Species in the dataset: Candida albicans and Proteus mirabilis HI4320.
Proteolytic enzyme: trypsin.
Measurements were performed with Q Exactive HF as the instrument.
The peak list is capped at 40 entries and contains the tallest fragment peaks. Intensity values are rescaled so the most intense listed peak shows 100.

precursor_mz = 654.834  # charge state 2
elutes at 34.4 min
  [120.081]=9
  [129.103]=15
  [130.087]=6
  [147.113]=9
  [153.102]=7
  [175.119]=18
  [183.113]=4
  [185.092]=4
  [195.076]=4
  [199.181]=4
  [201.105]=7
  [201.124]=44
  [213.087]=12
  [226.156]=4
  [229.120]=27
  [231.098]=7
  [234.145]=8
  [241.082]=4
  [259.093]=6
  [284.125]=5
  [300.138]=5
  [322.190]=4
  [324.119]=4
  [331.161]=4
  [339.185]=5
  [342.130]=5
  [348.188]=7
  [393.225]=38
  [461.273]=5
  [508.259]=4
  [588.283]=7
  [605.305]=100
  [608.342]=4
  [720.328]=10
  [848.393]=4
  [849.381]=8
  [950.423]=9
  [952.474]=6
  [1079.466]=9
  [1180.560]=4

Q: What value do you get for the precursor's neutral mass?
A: Result 1307.653 Da; calc: (m/z − 1.00728) × 2.

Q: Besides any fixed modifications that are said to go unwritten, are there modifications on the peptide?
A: No, none.

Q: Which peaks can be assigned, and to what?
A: 147.113 (y1 +K), 234.145 (y2 +S), 348.188 (y3 +N), 461.273 (y4 +L), 608.342 (y5 +F), 952.474 (y9), 1180.560 (y11 +PM), 226.156 (b2 +KP), 848.393 (b8), 129.103 (y1-H2O), 130.087 (y1-NH3), 331.161 (y3-NH3), 339.185 (b3-H2O), 120.081 (Imm-F)

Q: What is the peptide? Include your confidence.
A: KPMASADFLNSK
Reliability: 99%
Alternatives: -
Probable second peptide in the scan: VEETEDPDAFR (2+), giving 175.119 (y1), 229.120 (b2), 322.190 (y2), 393.225 (y3), 605.305 (y5), 720.328 (y6), 950.423 (y8), 1079.466 (y9)